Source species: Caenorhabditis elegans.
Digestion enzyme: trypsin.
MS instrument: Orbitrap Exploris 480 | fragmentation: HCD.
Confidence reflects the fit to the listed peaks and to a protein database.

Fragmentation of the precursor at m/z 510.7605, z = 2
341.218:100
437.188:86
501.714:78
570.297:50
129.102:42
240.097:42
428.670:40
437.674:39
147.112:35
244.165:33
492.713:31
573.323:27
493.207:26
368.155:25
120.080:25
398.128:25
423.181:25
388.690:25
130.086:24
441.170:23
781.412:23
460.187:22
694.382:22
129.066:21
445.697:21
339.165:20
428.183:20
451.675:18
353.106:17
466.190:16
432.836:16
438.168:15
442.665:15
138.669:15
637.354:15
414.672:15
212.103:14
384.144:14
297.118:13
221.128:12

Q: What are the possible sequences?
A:
* (pyro)-QQSGGAPAPPK: near certain

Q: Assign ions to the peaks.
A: y1-H2O at 129.102, y1-NH3 at 130.086, y1 at 147.112, a2 at 212.103, b2 at 240.097, y2 at 244.165, y3 at 341.218, b4 at 384.144, b5 at 441.170, y7 at 637.354, y8 at 694.382, y9 at 781.412